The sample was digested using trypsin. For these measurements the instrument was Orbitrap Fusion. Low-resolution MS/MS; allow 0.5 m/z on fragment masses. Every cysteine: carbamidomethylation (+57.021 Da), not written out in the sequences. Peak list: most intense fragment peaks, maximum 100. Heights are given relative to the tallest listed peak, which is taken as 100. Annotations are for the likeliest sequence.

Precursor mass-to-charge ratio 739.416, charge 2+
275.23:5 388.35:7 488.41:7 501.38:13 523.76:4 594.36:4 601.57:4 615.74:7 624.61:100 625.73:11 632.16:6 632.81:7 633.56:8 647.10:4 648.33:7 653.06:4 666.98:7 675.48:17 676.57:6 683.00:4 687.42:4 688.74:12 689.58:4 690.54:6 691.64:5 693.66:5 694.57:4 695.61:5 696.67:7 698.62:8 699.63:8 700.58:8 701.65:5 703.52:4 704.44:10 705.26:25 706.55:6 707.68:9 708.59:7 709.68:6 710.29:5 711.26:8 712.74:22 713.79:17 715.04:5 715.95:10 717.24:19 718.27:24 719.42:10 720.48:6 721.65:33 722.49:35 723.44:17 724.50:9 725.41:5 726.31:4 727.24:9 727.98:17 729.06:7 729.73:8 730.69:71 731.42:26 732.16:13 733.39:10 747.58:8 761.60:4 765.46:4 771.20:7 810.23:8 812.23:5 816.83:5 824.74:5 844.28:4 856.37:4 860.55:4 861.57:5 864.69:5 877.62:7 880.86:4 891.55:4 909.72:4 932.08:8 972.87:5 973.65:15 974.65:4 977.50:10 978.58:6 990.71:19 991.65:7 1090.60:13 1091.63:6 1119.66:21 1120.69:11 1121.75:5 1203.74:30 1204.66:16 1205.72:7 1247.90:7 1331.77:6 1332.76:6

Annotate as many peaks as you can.
y2 = 275.23 | y3 = 388.35 | y4 = 501.38 | y6 = 747.58 | y8 = 990.71 | y9 = 1119.66 | y10 = 1247.90 | y10++ = 624.61 | b4 = 488.41 | b6 = 731.42 | b8 = 977.50 | b9 = 1090.60 | b10 = 1203.74 | b11 = 1331.77 | y8-NH3 = 973.65 | precursor-H2O++ = 730.69 | y8-NH3 isotope = 974.65 | b8 isotope = 978.58 | y8 isotope = 991.65 | b9 isotope = 1091.63 | y9 isotope = 1120.69 | b10 isotope = 1204.66 | b11 isotope = 1332.76

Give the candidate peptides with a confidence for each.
{"TEKENEFVLIKK": "almost certain"}

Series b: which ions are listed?
b4, b6, b8, b9, b10 and b11.